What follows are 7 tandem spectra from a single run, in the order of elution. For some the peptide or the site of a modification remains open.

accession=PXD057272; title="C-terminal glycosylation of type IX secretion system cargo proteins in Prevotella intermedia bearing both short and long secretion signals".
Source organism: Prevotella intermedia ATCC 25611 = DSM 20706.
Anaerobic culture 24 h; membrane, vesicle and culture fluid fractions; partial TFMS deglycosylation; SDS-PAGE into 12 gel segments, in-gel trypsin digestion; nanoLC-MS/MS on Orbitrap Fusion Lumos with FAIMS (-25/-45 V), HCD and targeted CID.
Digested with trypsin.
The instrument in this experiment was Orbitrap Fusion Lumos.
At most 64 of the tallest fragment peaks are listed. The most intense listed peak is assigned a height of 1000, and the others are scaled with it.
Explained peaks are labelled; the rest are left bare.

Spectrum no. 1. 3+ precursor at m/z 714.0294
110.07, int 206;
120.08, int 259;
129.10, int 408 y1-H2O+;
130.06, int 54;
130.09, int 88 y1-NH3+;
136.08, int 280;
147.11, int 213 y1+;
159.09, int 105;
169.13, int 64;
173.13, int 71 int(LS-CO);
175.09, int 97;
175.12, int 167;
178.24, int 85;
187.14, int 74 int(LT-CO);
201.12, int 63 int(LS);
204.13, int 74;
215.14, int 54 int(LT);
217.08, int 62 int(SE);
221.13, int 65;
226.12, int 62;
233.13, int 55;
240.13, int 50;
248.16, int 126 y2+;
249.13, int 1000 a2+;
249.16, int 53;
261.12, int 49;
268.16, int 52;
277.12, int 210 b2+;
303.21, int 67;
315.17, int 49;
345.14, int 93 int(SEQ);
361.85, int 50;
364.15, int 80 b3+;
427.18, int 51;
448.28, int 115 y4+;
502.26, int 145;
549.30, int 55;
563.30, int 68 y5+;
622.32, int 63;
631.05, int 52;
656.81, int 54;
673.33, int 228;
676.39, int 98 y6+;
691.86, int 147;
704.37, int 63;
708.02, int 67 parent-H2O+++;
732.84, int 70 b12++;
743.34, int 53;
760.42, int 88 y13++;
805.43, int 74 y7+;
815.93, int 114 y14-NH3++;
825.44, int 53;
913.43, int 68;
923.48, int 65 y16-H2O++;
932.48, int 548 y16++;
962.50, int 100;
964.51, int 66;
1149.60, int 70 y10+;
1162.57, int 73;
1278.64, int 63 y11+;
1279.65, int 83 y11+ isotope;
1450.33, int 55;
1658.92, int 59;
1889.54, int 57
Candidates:
* M[Dioxidation]LSEQLKESEKEIDSLTK [highly likely]
Share of listed intensity explained: 55%
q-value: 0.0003

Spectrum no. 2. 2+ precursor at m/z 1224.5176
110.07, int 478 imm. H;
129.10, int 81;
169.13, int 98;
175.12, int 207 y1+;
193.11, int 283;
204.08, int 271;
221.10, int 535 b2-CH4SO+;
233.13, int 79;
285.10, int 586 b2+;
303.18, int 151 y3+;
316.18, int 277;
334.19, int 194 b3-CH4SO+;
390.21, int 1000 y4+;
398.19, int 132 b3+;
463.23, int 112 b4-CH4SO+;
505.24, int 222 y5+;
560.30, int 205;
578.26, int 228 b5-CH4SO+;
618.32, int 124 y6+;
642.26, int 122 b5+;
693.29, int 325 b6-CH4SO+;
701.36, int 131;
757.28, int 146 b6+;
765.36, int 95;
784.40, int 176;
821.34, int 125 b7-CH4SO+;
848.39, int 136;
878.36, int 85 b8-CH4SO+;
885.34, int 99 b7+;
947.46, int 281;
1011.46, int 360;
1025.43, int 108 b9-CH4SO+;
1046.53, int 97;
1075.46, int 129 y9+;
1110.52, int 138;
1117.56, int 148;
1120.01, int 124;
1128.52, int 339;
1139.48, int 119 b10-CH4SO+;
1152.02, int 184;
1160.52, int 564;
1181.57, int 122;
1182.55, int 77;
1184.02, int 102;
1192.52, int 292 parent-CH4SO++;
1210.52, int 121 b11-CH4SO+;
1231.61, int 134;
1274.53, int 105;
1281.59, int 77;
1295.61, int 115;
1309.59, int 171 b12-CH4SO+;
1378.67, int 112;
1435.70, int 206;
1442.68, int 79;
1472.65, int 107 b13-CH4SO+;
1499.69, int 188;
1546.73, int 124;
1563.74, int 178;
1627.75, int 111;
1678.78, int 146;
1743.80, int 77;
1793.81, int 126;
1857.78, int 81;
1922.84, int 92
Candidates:
* HM[Oxidation]IEDDQGFNAVYM[Dioxidation]MLDSGAR [about even]
* HM[Oxidation]IEDDQGFNAVYMM[Dioxidation]LDSGAR [about even]
Organism: Prevotella intermedia

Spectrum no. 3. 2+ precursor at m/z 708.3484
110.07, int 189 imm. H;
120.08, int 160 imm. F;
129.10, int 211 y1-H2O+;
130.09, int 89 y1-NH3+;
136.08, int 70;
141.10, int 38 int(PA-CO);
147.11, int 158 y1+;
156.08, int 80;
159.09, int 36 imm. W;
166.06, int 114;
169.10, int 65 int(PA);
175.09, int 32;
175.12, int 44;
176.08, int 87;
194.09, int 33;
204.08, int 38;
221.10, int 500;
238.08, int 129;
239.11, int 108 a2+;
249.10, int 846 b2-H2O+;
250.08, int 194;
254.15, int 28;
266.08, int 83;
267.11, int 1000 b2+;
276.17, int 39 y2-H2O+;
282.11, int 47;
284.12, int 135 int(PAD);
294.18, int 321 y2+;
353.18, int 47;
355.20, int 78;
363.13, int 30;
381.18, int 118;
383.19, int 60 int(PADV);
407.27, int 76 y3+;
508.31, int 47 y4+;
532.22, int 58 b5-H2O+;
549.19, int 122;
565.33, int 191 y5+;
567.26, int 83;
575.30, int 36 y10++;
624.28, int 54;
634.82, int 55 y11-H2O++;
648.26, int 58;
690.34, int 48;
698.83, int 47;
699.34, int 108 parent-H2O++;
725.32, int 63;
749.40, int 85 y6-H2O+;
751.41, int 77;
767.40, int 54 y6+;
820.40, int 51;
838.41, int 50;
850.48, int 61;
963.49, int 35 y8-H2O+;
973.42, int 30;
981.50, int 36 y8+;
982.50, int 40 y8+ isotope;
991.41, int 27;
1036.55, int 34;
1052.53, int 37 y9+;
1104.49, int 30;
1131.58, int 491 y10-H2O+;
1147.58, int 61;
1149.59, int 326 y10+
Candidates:
* EHPADVW[Oxidation]GTIFK [more likely than not]

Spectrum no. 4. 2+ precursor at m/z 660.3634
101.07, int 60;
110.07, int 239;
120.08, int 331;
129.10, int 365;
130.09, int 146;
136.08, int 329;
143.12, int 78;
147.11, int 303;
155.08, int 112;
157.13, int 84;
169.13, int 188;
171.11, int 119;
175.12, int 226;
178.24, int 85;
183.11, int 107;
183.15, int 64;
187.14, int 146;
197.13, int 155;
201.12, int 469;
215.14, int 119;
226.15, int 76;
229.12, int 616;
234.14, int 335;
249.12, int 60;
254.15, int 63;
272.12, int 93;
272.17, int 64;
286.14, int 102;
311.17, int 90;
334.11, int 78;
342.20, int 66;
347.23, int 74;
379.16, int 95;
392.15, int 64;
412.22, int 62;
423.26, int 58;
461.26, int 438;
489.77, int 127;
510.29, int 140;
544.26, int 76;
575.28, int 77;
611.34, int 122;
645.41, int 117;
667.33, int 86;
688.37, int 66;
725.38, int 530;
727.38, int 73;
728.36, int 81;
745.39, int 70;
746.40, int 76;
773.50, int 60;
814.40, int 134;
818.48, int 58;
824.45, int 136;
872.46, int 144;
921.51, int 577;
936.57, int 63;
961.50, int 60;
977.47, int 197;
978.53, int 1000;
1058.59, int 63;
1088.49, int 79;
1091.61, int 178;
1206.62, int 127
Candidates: no peptide assigned

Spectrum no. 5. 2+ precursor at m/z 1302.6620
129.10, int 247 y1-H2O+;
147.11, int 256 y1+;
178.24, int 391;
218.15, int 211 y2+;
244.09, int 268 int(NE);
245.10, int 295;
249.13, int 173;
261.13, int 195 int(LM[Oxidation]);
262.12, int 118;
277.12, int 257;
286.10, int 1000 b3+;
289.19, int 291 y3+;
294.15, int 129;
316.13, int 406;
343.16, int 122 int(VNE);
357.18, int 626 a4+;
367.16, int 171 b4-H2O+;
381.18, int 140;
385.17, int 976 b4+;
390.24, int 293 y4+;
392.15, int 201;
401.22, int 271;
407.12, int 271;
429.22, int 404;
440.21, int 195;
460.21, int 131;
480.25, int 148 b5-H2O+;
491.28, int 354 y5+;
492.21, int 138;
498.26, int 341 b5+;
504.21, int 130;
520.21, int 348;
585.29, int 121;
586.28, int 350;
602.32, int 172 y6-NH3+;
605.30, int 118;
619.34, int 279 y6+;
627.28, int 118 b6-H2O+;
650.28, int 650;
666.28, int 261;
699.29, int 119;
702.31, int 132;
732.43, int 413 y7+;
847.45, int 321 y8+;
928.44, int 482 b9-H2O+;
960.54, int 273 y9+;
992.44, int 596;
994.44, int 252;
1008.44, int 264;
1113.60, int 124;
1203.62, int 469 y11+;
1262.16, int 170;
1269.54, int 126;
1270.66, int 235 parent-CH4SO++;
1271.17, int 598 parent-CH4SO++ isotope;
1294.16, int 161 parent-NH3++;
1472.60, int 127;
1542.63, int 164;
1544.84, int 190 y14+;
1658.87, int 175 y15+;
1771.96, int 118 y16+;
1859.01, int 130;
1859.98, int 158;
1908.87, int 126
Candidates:
* [Acetyl]-GADVLM[Oxidation]TSLNNKVNELDIQTTAAK [more likely than not]

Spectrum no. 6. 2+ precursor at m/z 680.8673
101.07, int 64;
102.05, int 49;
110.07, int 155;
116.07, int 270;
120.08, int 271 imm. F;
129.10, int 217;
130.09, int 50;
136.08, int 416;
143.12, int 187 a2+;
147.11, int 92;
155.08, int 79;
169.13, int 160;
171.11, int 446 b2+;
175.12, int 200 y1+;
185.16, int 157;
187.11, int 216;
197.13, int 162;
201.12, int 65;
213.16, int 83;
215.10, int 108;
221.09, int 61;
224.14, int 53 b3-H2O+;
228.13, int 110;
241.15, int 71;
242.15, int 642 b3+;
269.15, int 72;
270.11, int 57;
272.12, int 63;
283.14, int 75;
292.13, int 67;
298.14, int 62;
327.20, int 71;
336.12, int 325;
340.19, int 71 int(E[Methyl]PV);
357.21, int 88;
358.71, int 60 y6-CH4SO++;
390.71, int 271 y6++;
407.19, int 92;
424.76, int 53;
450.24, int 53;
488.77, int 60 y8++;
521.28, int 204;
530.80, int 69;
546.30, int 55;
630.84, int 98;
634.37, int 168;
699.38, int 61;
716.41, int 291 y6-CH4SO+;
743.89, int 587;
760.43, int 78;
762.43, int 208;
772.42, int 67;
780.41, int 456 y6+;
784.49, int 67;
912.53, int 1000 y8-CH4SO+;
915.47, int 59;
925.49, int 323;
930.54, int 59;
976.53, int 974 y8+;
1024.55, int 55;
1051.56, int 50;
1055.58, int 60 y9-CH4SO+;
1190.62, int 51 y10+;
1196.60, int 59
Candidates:
* GIAE[Methyl]PVPM[Oxidation]TFIR [about even]

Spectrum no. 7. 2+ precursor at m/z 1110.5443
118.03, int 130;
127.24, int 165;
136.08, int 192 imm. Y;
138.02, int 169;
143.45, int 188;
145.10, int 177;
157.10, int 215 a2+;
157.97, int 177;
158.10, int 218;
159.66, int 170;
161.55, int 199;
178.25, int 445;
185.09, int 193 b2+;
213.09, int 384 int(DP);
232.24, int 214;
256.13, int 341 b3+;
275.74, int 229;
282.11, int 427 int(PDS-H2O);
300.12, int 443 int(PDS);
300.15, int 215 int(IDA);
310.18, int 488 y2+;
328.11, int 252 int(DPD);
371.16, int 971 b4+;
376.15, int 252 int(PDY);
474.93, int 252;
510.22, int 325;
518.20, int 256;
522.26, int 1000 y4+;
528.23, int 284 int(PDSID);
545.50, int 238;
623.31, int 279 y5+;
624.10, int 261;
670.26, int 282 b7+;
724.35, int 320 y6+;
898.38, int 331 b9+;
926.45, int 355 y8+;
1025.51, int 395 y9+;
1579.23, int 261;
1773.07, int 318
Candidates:
* [Delta:H(2)C(2)]-TGADPDSIDALIVTTTTPDYK [highly likely]
Share of listed intensity explained: 63%
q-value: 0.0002
Organism: Prevotella intermedia